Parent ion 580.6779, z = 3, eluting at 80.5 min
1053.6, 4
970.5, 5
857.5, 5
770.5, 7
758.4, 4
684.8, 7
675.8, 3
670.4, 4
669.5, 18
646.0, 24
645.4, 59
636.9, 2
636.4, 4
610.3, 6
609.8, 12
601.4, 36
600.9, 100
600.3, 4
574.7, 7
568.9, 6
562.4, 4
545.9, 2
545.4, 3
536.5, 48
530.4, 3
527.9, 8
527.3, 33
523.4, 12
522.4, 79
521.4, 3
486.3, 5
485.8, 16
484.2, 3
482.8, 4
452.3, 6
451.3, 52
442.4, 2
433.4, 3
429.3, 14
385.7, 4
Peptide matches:
1) (tmtpro)-SGPPDVLTFAK(tmtpro) (confident, 99%)
PTMs: a TMTpro tag on the N-terminus and a TMTpro tag on K11 | Formula: C68[13C]14H132N14[15N]4O22 | Precursor mass error: +0.2 ppm | Explained intensity: 79% | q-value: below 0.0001 | Observed mass: 1739.012 Da
Fragment matches:
451.3  y1
522.4  y2
669.5  y3
770.5  y4
385.7  y4^2+
442.4  y5^2+
758.4  b5
857.5  b6
429.3  b6^2+
970.5  b7
485.8  b7^2+
536.5  b8^2+
609.8  b9^2+
645.4  b10^2+
1053.6  b8-18
527.3  b8-18^2+
600.9  b9-18^2+
636.4  b10-18^2+
452.3  y1 isotope
523.4  y2 isotope
670.4  y3 isotope

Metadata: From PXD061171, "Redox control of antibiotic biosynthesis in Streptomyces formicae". Taxon: Streptomyces formicae. Sample details: material: whole-cell biomass; medium: SFM agar; time: 5 days growth. Proteolytic enzyme: trypsin. Fragmentation: CID; instrument: Orbitrap Eclipse. Fragments were measured at unit resolution, so match them within 0.5 m/z.